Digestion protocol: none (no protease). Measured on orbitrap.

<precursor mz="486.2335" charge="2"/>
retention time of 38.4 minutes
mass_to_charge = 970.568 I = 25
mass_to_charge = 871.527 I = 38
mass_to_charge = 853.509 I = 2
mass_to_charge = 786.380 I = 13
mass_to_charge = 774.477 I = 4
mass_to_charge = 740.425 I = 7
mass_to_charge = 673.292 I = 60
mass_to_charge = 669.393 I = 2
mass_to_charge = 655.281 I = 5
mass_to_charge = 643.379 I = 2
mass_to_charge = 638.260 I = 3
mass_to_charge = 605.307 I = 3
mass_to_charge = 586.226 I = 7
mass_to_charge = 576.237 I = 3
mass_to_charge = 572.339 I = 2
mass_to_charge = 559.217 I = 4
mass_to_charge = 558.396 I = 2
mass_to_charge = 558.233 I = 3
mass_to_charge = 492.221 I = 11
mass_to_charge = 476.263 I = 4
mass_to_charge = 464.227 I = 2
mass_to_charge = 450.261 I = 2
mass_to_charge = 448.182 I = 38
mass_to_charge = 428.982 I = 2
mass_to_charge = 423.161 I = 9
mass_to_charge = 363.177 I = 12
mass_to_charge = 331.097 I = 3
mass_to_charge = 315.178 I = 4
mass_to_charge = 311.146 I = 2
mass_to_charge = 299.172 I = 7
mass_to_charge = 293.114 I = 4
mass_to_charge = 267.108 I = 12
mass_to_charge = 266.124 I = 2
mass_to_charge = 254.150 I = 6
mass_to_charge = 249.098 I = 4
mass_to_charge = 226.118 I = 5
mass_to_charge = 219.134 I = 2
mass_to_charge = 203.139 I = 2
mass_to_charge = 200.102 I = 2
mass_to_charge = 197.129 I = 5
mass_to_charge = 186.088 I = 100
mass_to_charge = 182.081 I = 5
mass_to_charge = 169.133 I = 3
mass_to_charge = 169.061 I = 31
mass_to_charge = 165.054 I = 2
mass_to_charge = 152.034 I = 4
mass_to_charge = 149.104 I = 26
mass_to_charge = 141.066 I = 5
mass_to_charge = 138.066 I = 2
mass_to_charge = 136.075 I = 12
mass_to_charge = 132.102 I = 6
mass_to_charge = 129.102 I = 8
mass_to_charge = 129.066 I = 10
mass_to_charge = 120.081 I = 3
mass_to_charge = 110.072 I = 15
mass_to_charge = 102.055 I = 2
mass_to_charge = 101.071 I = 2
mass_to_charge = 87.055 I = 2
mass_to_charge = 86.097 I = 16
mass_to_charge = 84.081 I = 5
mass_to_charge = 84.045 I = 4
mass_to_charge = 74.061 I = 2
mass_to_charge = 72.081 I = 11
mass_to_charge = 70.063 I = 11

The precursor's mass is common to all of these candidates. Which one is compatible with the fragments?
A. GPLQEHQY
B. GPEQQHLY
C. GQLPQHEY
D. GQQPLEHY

(C)
Matched b and y fragment ions: 2 for A, 1 for B, 7 for C and 4 for D.

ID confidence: high
Fragment matches: immonium P at 70.063, immonium E-H2O at 84.045, immonium L/I at 86.097, immonium Q at 101.071, immonium E at 102.055, immonium H at 110.072, immonium Y at 136.075, b2-NH3 at 169.061, y1 at 182.081, b2 at 186.088, internal-PQ at 226.118, internal-HE-H2O at 249.098, internal-QH at 266.124, internal-HE at 267.108, y2-H2O at 293.114, b3 at 299.172, internal-PQH at 363.177, y3 at 448.182, internal-LPQH at 476.263, internal-PQHE at 492.221, y4-H2O at 558.233, y4-NH3 at 559.217, y4 at 576.237, y5-H2O at 655.281, y5 at 673.292, y6 at 786.380